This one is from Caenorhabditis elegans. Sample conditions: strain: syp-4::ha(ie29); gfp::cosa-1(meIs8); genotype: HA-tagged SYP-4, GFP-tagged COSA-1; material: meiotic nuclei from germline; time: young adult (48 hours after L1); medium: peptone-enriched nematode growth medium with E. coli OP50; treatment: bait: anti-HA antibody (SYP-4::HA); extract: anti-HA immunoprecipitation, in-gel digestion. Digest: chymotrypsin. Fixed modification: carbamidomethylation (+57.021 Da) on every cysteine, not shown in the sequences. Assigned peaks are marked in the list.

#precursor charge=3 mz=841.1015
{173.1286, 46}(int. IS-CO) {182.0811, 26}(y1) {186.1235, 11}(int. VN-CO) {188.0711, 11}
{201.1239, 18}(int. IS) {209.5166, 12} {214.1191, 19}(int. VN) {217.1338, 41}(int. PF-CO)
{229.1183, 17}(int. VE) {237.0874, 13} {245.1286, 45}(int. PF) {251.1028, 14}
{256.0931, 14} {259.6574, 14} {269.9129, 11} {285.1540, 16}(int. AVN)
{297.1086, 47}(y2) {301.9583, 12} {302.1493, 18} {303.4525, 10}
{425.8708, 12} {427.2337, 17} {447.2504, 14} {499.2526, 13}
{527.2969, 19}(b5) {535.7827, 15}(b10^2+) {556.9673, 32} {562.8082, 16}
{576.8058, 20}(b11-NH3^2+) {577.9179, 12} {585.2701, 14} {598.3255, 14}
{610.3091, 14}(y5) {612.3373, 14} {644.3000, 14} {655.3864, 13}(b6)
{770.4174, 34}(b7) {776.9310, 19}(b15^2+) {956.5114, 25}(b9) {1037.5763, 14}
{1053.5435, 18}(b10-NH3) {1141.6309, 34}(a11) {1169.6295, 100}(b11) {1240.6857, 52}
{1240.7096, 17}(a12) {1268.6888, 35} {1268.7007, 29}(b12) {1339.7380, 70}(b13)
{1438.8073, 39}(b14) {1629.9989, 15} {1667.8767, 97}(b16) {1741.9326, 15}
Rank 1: RAAVEKDSVNVVAVNDPFISIDY, 99%
Error: -1.3 ppm; Intensity explained: 66%; Bond coverage: 14 of 22; Precursor neutral mass: 2520.283 Da; Order taken from the database: R1-E5, S8-V9, P17-F18, I19-I21